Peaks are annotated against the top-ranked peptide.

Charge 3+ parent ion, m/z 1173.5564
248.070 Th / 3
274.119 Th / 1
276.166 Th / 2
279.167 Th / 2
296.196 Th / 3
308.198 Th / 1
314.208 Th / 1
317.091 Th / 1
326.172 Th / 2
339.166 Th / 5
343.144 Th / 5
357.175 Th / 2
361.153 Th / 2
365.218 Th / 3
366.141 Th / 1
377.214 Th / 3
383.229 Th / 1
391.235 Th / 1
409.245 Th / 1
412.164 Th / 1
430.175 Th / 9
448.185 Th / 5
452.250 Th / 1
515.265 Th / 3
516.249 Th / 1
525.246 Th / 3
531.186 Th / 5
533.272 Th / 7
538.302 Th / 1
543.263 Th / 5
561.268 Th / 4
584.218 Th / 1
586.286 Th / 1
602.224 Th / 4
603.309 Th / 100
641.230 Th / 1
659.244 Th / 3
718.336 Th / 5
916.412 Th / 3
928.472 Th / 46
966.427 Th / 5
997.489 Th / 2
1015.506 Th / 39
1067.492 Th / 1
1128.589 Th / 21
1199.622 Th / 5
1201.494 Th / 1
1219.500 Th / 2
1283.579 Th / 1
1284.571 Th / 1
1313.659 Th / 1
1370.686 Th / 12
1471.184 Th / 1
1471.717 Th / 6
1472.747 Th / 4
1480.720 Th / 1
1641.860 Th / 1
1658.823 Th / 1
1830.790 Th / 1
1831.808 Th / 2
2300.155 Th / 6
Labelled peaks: 276.166 y2 +TR, 377.214 y3 +T, 603.309 y5 +PE, 718.336 y6 +D, 928.472 y8 +PL, 1015.506 y9 +S, 1128.589 y10 +L, 1199.622 y11 +A, 1313.659 y12 +N, 1370.686 y13 +G, 2300.155 y21, 361.153 b3 +LSC[+57.0215], 448.185 b4 +S, 561.268 b5 +L, 1219.500 b12, 586.286 y5-NH3, 997.489 y9-H2O, 1471.184 y28-NH3++, 343.144 b3-H2O, 430.175 b4-H2O, 543.263 b5-H2O, 1201.494 b12-H2O, 533.272 a5, 248.070 int. SC[+57.0215], 274.119 int. SW, 308.198 int. PPL, 326.172 int. PLD, 365.218 int. GPPL, 409.245 int. PPLT, 531.186 int. PGSC[+57.0215]E, 602.224 int. PGSC[+57.0215]EA
Rank 1: LSC[+57.0215]SLPGSC[+57.0215]EAGPPLTFSWTGNALSPLDPETTR - highly likely, 90%
Modifications: carbamidomethylation on C3 and carbamidomethylation on C9 | Chemical formula: C152H236N40O52S2 | Precursor mass error: -0.6 ppm | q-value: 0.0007 | Measured neutral mass: 3517.647 Da

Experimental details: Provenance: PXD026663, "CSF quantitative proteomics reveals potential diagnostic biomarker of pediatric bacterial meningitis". This sample is of Homo sapiens origin. Conditions of this sample: material: cerebrospinal fluid. Proteolysis: trypsin. Instrument for these spectra: Q Exactive. Where isotope peaks gave a fragment's charge, it was converted to its singly charged m/z.